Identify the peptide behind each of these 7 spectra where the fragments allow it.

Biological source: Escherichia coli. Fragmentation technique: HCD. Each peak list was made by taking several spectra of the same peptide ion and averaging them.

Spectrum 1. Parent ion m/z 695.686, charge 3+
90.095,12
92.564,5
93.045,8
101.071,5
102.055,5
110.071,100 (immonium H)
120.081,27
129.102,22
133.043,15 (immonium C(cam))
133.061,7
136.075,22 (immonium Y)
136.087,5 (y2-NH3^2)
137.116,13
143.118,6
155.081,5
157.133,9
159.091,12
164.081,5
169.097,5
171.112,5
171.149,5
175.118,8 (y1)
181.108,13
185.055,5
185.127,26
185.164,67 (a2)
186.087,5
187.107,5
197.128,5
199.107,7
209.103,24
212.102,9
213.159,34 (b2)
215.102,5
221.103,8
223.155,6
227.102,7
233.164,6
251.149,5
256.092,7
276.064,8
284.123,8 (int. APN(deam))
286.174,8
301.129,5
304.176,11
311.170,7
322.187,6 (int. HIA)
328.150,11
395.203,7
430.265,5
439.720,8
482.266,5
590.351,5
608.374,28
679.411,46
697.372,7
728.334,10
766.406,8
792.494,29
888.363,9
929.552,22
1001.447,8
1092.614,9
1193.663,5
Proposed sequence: IVVDC(cam)AN(deam)GATYHIAPN(deam)VLR
Probability correct: 25%
Other contenders: IVVDC(cam)AN(deam)GATYHIAPNVLR(cit) (25%); IVVDC(cam)ANGATYHIAPN(deam)VLR(cit) (10%); another sequence or form (40%)
Same sequence; the site is what is uncertain.

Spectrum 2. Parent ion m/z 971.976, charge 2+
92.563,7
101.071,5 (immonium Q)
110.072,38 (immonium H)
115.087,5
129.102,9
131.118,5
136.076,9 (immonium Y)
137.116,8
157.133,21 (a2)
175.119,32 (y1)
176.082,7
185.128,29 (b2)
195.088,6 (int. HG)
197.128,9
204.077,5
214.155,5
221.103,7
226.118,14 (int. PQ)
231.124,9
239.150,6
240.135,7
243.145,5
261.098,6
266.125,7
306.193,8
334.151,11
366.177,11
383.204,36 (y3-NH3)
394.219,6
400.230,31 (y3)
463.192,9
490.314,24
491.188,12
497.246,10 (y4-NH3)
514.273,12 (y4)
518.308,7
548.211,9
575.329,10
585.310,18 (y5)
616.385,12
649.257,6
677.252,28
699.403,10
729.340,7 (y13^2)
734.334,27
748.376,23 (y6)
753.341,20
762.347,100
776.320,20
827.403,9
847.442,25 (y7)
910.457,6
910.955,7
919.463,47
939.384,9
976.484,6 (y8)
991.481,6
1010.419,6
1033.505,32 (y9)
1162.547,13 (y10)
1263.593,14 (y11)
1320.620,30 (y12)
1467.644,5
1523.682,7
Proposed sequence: ALLM(cam)HGTEGEVYANPQR
Probability correct: 95%

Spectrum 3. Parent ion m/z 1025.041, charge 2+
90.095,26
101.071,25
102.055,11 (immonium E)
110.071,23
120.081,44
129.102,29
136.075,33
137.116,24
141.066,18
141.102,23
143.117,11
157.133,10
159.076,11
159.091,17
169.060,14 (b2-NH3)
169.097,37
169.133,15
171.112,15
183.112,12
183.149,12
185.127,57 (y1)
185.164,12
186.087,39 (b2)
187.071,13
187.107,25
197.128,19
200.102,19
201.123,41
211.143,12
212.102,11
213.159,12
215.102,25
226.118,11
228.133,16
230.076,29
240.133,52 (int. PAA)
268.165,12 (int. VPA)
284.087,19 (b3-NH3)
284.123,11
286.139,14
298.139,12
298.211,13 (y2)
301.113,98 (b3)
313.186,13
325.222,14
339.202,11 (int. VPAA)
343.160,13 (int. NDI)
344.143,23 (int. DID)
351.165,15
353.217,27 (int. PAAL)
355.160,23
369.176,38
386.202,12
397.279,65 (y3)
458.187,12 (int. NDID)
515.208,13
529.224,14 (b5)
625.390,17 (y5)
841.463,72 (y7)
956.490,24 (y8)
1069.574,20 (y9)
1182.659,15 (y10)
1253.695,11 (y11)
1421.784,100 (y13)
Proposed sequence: ANDIDVPAALIDSEIDVLR(+10)
Probability correct: 99%

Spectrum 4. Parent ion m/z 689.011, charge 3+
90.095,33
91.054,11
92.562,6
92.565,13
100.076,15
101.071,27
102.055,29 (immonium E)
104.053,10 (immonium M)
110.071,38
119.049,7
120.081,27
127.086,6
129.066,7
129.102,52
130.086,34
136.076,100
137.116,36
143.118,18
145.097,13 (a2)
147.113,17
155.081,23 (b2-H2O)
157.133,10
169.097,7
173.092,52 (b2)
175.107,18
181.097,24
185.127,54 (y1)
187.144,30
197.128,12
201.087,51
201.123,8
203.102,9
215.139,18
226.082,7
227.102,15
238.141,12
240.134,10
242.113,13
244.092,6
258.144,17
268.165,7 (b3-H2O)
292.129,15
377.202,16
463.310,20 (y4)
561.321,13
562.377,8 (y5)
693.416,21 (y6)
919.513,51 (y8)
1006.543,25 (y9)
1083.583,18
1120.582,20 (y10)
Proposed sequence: ATIDGLENMNSPEMVAAK(+8)R(+10)
Probability correct: 90%

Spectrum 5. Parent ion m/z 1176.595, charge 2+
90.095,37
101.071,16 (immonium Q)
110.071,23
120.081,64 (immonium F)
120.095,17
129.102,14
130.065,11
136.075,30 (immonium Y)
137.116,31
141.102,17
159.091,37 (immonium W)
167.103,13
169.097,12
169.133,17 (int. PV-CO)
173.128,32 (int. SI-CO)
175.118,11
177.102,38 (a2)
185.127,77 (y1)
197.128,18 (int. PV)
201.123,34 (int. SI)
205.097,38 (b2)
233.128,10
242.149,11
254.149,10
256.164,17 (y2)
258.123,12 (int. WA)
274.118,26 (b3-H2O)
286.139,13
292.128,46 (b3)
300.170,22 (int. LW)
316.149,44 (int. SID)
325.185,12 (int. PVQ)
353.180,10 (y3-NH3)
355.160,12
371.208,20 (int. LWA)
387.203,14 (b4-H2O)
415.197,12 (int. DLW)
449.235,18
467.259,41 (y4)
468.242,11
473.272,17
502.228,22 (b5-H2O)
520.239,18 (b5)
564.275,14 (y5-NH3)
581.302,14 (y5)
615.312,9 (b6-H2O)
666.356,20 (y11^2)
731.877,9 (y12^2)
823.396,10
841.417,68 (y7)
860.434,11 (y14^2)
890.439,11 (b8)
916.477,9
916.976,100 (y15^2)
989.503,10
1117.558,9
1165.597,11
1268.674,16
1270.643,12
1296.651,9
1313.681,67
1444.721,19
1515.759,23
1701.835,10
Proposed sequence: GFSIDLWAMPVQR(+10)PYNPNAR(+10)
Probability correct: 99%

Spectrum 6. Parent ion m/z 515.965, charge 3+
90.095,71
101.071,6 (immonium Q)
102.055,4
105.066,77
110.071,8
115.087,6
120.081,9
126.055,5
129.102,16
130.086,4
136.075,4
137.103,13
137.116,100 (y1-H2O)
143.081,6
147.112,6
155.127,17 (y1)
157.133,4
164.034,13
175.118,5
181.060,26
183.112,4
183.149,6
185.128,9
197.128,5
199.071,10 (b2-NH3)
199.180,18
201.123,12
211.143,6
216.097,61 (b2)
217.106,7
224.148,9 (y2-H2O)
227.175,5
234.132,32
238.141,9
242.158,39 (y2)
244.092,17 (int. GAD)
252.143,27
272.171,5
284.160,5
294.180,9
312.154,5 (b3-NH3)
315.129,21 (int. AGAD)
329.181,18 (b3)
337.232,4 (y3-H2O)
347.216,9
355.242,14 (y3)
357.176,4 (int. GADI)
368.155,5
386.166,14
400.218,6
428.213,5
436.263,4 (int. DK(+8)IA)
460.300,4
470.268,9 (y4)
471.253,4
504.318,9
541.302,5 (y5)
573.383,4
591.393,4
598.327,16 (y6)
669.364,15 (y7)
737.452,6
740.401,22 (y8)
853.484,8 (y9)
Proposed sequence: SQLIDK(+8)IAAGADISK(+8)
Probability correct: 99%

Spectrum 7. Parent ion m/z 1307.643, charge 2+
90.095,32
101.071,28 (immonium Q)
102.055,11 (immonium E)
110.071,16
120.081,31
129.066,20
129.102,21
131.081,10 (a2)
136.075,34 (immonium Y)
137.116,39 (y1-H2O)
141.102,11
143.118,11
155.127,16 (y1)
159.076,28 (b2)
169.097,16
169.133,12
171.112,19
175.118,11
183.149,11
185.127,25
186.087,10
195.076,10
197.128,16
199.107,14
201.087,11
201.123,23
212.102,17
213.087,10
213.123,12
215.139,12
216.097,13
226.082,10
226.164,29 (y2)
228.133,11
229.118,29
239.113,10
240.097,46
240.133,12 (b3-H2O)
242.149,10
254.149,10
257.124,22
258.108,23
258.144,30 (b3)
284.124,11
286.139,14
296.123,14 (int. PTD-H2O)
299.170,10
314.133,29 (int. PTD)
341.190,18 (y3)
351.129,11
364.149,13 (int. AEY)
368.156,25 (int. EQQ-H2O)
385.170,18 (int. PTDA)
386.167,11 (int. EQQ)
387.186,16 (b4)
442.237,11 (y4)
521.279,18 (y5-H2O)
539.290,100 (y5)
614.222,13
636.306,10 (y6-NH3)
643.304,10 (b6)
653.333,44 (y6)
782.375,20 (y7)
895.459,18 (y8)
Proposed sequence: SAVEQQMNELLAEYLLENPTDAK(+8)
Probability correct: 99%